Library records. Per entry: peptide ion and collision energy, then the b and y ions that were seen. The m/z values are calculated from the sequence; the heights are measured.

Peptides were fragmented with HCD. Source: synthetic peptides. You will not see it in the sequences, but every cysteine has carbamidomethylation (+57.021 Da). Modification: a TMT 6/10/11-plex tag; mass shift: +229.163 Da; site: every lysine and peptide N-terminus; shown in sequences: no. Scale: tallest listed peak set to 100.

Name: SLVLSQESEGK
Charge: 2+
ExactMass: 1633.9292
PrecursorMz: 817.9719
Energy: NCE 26
mz: [317.202,376.276,430.286,433.297,529.355,562.340,642.439,649.372,729.471,778.414,857.529,906.473,986.572,993.505,1073.604,1106.589,1202.647,1318.742]
y: [24,14,46,72,100,12,71,56,29,34,24,27,38,84,5,71,35,11]
annotation: ["b(1)","y(1)","b(2)","y(2)","b(3)","y(3)","b(4)","y(4)","b(5)","y(5)","b(6)","y(6)","b(7)","y(7)","b(8)","y(8)","b(9)","y(10)"]

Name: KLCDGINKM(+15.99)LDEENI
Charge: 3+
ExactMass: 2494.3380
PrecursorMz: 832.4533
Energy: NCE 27
mz: [132.102,246.145,294.218,350.760,375.187,430.775,488.289,516.799,573.341,587.428,630.363,700.512,808.992,879.376,882.509,939.051,975.570,996.565,1061.086,1125.608,1145.675,1350.677,1520.783]
y: [2,10,4,3,2,4,100,6,14,3,7,2,10,2,6,5,3,4,3,4,3,2,5]
annotation: ["y(1)","y(2)","b(1)(2+)","b(2)(2+)","y(3)","b(3)(2+)","b(4)(2+)","b(5)(2+)","b(6)(2+)","b(1)","b(7)(2+)","b(2)","b(8)(2+)","y(7)","b(9)(2+)","b(10)(2+)","b(4)","b(11)(2+)","b(12)(2+)","b(13)(2+)","b(6)","y(9)","y(11)"]

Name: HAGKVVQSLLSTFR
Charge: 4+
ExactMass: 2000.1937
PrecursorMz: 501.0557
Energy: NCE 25
mz: [175.119,284.853,312.179,317.876,322.187,350.899,393.585,422.596,423.235,426.776,460.291,476.311,497.985,510.267,525.845,589.874,623.351,633.390,689.932,736.435,746.474,823.467,951.526]
y: [6,3,6,29,3,29,55,58,10,6,16,19,10,81,39,19,100,39,45,13,3,35,16]
annotation: ["y(1)","b(4)(3+)","y(5)(2+)","b(5)(3+)","y(2)","b(6)(3+)","b(7)(3+)","b(8)(3+)","y(3)","b(4)(2+)","b(9)(3+)","b(5)(2+)","b(10)(3+)","y(4)","b(6)(2+)","b(7)(2+)","y(5)","b(8)(2+)","b(9)(2+)","y(6)","b(10)(2+)","y(7)","y(8)"]